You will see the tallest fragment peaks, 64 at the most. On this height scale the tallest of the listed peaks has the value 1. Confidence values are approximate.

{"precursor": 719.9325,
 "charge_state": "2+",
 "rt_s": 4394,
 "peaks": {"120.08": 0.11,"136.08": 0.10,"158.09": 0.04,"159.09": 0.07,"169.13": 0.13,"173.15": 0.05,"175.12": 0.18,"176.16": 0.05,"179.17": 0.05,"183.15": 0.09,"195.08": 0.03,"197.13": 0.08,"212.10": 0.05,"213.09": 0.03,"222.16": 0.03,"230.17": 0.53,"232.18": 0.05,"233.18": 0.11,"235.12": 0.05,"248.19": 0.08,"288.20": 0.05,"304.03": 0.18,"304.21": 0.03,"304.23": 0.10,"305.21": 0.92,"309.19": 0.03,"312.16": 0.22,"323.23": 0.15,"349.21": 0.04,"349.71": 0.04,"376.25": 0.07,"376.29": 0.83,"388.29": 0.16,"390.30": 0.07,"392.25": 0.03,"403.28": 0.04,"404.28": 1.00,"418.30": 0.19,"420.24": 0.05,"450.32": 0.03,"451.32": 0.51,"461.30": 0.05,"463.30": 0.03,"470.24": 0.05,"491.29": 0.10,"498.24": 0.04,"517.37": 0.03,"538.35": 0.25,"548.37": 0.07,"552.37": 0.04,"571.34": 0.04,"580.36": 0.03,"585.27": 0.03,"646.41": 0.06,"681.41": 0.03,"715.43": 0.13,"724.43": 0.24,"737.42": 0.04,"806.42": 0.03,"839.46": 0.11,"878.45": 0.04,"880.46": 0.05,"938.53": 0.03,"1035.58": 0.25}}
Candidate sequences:
1. (tmtpro)-VPVDWSK(tmtpro): 99%
Mods: a TMTpro tag on the N-terminus and a TMTpro tag on K7; Molecular formula: C55[13C]14H109N11[15N]4O17; Precursor mass error: +1.9 ppm; Intensity explained: 57%; Source protein: Plastin-3 (Pls3, Q63598); Species: Rattus norvegicus; Residues whose order the peaks leave open: none
Assignments: y1 at 451.32, y2 at 538.35, y3 at 724.43, y4 at 839.46, y5 at 938.53, y6 at 1035.58, b1 at 404.28, b4 at 715.43, a1 at 376.29, internal PV-CO at 169.13, internal PV at 197.13, internal PVD at 312.16, internal PVDW at 498.24, internal PVDWS at 585.27, W immonium at 159.09, cleaved tag at 305.21

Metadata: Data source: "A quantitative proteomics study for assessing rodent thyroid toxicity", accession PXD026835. Taxonomy: Rattus norvegicus. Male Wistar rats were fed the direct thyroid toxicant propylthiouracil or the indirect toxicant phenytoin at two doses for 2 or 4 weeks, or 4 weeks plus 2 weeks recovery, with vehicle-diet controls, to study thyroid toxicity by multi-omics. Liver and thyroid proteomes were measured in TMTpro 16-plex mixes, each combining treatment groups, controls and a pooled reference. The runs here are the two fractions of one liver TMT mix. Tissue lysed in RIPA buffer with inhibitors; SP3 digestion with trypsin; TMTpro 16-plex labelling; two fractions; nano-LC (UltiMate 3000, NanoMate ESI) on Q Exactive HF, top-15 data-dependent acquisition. Conditions of this sample: strain: Wistar (RjHan:WI), male; material: liver; fraction: 1. The enzyme used for digestion was trypsin. Tandem mass spectra were obtained on Q Exactive HF by means of HCD fragmentation.